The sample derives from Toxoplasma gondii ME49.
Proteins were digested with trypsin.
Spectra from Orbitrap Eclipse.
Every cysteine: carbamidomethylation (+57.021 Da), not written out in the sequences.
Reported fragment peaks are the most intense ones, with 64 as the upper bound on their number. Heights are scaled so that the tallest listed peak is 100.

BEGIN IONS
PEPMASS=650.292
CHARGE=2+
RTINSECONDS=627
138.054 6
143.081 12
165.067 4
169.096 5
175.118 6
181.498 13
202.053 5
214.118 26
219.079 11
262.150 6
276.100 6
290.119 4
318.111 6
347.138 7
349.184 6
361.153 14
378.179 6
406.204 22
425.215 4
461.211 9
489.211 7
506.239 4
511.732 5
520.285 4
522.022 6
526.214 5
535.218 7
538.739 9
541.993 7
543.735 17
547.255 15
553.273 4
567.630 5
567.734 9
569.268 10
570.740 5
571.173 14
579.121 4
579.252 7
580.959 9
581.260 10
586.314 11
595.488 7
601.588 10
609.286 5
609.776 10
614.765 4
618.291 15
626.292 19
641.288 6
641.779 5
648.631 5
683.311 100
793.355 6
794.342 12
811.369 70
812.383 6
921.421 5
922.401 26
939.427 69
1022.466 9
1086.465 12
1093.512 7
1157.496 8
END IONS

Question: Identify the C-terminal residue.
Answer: R, arginine.

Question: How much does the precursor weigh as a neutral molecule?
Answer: A neutral mass of 1298.569 Da follows from (m/z − 1.00728) × 2.

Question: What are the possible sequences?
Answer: AAAM[+15.9949]QQGGYGSSR, high

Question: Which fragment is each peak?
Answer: {"b2": 143.081, "y1": 175.118, "b3": 214.118, "AM[+15.9949] internal": 219.079, "y2": 262.150, "M[+15.9949]Q internal": 276.100, "AAM[+15.9949] internal": 290.119, "AM[+15.9949]Q internal": 347.138, "y3": 349.184, "b4": 361.153, "y4": 406.204, "b5-CH4SO": 425.215, "y9-H2O++": 461.211, "b5": 489.211, "y10-CH4SO++": 511.732, "y10-NH3++": 535.218, "y10++": 543.735, "y11-CH4SO++": 547.255, "b6-CH4SO": 553.273, "y5": 569.268, "y11-NH3++": 570.740, "y11++": 579.252, "y12++": 614.765, "precursor-CH4SO++": 618.291, "y6": 626.292, "precursor-H2O++": 641.288, "precursor-NH3++": 641.779, "y7": 683.311, "y8-H2O": 793.355, "y8-NH3": 794.342, "y8": 811.369, "y9-H2O": 921.421, "y9-NH3": 922.401, "y9": 939.427, "y10-CH4SO": 1022.466, "y10": 1086.465, "y11": 1157.496}

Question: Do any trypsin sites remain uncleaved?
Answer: Zero.

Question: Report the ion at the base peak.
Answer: The ion at m/z 683.311 is y7, corresponding to the last 7 residues (GGYGSSR), charge 1+.